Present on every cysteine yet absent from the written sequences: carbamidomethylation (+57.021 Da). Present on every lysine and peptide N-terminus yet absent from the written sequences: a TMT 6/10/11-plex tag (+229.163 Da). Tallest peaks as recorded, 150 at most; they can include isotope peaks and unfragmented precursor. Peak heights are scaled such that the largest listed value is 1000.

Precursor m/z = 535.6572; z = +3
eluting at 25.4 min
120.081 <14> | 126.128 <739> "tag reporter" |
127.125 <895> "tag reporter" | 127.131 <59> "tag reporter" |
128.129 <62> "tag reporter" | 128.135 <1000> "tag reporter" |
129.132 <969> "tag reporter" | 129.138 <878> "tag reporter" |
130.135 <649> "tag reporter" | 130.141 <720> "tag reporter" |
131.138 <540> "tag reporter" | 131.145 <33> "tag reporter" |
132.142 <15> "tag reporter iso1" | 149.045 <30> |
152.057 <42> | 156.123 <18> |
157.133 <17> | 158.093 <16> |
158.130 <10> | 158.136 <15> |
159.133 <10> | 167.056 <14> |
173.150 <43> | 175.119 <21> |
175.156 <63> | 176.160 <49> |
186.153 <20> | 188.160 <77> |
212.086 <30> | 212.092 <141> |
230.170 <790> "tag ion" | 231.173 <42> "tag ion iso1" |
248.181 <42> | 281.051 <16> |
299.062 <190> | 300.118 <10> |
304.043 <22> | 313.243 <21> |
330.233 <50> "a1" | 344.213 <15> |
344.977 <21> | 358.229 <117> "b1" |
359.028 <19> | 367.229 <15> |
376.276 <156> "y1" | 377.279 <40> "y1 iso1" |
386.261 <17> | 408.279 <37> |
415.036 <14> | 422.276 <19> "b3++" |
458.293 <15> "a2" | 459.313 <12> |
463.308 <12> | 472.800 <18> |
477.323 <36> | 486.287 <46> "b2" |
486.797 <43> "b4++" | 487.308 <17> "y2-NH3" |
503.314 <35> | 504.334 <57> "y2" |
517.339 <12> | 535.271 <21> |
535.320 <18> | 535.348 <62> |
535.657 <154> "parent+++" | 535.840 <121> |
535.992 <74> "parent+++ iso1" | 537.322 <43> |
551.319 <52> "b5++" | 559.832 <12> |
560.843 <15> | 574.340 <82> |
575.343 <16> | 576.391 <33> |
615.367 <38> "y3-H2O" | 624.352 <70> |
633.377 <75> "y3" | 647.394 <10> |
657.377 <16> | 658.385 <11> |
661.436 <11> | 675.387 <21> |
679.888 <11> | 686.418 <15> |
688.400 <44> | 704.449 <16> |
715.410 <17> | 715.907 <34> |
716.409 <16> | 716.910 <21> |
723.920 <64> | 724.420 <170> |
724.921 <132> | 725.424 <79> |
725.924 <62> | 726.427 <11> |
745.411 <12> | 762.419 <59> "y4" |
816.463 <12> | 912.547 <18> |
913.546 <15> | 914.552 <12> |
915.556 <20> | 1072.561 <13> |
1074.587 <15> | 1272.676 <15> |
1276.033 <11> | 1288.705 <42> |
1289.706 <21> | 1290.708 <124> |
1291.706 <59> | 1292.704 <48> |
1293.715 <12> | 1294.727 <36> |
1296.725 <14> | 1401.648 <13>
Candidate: QQKEEQK
Match probability: 99%
Alternative assignments: nothing close
Calculated mass: 1603.9502 Da
Backbone bonds with an ion: 6 of 6
Residues the ladder does not order: none

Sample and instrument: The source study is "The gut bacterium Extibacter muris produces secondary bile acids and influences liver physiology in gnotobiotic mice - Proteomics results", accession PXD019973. The specimen is from Mus musculus. Proteolysis: trypsin. Instrument used: Q Exactive HF.